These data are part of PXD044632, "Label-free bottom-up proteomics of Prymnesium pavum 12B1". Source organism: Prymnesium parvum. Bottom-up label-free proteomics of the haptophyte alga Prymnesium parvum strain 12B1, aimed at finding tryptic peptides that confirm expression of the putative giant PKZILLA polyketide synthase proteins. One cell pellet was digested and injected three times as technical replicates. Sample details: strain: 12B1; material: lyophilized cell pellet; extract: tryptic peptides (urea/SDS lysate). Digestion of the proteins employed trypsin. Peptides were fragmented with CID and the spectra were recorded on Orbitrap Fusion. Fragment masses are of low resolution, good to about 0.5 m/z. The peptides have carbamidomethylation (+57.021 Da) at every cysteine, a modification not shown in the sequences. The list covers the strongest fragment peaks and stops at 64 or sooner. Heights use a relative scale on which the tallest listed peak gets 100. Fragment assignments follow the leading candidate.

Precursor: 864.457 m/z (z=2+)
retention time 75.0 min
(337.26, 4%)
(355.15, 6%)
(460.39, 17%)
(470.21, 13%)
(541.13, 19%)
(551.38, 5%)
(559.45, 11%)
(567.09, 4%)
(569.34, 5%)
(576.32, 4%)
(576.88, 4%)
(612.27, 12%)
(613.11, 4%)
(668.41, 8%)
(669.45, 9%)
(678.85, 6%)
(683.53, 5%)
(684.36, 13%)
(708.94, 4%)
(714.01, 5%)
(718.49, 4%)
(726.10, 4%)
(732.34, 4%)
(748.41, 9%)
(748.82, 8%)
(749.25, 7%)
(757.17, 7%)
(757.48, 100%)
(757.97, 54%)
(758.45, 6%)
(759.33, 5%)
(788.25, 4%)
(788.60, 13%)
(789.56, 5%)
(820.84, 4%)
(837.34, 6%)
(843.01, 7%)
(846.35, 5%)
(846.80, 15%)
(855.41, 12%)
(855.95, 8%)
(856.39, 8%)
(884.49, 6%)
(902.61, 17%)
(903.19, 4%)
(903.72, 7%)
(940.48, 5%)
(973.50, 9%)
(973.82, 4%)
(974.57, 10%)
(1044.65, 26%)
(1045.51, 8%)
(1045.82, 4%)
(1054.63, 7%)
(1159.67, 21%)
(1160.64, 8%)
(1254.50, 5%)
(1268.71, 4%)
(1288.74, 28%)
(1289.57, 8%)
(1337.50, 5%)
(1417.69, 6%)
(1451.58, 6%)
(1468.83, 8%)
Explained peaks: 460.39 [y4]; 559.45 [y5]; 788.60 [y8]; 902.61 [y9]; 973.50 [y10]; 1044.65 [y11]; 1159.67 [y12]; 1288.74 [y13]; 708.94 [y14++]; 757.48 [y15++]; 569.34 [b5]; 684.36 [b6]; 940.48 [b9]; 1268.71 [b13]; 1468.83 [b15]; 884.49 [y9-H2O]; 748.41 [y15-H2O++]; 551.38 [b5-H2O]; 855.41 [precursor-H2O++]; 789.56 [y8 13C]; 1045.51 [y11 13C]; 1160.64 [y12 13C]; 1289.57 [y13 13C]
Peptide call: [Formyl]-SVPKEDAANGTAVSLIK, more likely than not, 80%; else another sequence or form, less likely, 20%